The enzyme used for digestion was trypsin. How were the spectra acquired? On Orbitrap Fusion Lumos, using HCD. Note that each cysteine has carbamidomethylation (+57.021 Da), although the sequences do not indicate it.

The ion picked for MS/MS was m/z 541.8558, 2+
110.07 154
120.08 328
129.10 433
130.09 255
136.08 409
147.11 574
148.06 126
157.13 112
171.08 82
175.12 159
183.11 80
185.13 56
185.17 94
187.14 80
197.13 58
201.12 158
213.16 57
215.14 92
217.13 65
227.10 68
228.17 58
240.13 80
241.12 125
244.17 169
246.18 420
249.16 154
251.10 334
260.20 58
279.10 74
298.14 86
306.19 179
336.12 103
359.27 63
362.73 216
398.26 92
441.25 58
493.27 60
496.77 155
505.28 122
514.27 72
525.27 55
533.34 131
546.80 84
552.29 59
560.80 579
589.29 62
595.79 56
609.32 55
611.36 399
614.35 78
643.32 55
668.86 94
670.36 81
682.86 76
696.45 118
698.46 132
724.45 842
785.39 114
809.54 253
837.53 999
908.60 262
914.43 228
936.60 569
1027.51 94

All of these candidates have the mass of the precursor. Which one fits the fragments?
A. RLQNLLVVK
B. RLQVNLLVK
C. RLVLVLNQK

The answer is RLQVNLLVK, option B. Matched b and y ion counts: 5 for A, 10 for B and 2 for C.

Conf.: 0.99
Explained peaks:
837.53: b7
724.45: b6
147.11: y1
936.60: b8
129.10: y1-H2O
246.18: y2
611.36: b5
908.60: a8
130.09: y1-NH3
809.54: a7
362.73: b6++
306.19: b5++
533.34: precursor-NH3++
696.45: a6
185.17: internal-LV-CO
398.26: b3
359.27: y3
228.17: y2-H2O
213.16: internal-LV